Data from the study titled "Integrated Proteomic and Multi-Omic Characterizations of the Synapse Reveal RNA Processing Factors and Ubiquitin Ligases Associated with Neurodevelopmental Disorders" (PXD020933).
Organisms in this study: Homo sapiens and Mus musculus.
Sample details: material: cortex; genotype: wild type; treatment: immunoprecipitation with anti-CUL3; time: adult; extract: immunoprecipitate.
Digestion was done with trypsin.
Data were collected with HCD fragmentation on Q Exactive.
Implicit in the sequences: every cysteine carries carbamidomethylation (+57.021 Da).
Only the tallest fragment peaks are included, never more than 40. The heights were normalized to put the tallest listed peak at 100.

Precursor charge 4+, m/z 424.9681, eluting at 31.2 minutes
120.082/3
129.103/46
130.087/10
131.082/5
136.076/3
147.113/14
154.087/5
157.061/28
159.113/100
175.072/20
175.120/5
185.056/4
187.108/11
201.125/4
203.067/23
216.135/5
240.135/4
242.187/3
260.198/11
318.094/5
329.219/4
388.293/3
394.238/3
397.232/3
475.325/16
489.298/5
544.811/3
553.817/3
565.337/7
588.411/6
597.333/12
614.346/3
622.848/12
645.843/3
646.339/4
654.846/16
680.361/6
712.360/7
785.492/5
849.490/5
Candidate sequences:
* SVSDDSEKNM(ox)ISKLK (almost certain, 99%)
Modifications: oxidation on M10; Elemental formula: C69H121N19O28S; Calculated mass: 1695.8349 Da; Matched intensity: 86%; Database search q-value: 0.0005; Order taken from the database: S1-V2, N9-M10
Marked peaks: 159.113 [y(4)+++], 129.103 [y(1)-H2O], 203.067 [SD internal], 175.072 [SD-CO internal], 654.846 [y(11)++], 475.325 [y(4)], 147.113 [y(1)], 622.848 [y(11)-CH4SO++], 597.333 [y(10)++], 260.198 [y(2)], 187.108 [b(2)], 130.087 [y(1)-NH3], 712.360 [y(12)++], 565.337 [y(10)-CH4SO++], 680.361 [y(12)-CH4SO++], 588.411 [y(5)], 216.135 [SK internal], 489.298 [y(8)++], 849.490 [y(7)], 785.492 [y(7)-CH4SO], 318.094 [SDD internal], 646.339 [y(11)-NH3++], 185.056 [SD-H2O internal], 201.125 [IS internal], 329.219 [ISK internal], 242.187 [y(2)-H2O], 645.843 [y(11)-H2O++], 553.817 [y(9)++], 388.293 [y(3)], 544.811 [y(9)-H2O++]